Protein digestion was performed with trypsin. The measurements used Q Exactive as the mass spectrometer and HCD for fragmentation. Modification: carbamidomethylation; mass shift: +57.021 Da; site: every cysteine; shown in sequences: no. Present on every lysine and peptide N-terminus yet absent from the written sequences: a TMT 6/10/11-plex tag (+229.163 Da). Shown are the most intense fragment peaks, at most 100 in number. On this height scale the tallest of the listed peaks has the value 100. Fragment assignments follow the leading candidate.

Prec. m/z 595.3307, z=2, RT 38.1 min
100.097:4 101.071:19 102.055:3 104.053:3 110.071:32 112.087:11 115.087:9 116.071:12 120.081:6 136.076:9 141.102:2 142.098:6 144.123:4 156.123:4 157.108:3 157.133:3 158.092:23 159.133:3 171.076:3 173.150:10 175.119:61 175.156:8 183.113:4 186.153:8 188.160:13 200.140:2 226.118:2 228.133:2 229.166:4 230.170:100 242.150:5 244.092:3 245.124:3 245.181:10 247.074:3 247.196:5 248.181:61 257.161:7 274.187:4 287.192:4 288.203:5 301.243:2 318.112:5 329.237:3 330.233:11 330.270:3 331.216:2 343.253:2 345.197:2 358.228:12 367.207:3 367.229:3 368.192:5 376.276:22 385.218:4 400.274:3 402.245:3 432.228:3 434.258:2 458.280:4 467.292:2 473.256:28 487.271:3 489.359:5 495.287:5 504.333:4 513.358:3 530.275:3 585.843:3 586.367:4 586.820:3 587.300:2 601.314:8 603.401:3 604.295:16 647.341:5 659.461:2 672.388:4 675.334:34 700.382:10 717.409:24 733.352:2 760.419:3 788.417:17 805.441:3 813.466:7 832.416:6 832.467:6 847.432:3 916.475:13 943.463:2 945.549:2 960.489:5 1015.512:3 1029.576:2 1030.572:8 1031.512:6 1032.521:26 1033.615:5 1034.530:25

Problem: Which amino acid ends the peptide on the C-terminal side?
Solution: It is arginine (R).

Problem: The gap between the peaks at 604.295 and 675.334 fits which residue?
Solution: For a gap of 71.039, the match is alanine (A), with residue mass 71.037.

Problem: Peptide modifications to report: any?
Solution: None to report.

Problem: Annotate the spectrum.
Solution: 101.071 (immonium Q); 104.053 (immonium M); 112.087 (immonium R-NH3); 157.108 (y1-H2O); 158.092 (y1-NH3); 175.119 (y1); 230.170 (cleaved tag); 257.161 (y2-NH3); 274.187 (y2); 318.112 (int. DMA); 330.233 (a1); 358.228 (b1); 385.218 (y3-NH3); 402.245 (y3); 473.256 (b2); 586.367 (y5); 586.820 (prec-NH3++); 604.295 (b3); 647.341 (a4); 675.334 (b4); 700.382 (y6-NH3); 717.409 (y6); 760.419 (a5); 788.417 (b5); 916.475 (b6)

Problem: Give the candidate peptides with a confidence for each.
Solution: QDMALQVR, 99%

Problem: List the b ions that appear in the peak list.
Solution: b1, b2, b3, b4, b5 and b6.

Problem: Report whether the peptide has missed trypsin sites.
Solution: No missed sites.

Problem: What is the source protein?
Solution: Keratin, type II cytoskeletal 8 (LOC100702519, I3KTF4), residues 408 to 415.

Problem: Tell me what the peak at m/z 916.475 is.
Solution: What appears at m/z 916.475 is b6, namely the first 6 residues (QDMALQ), charge 1+.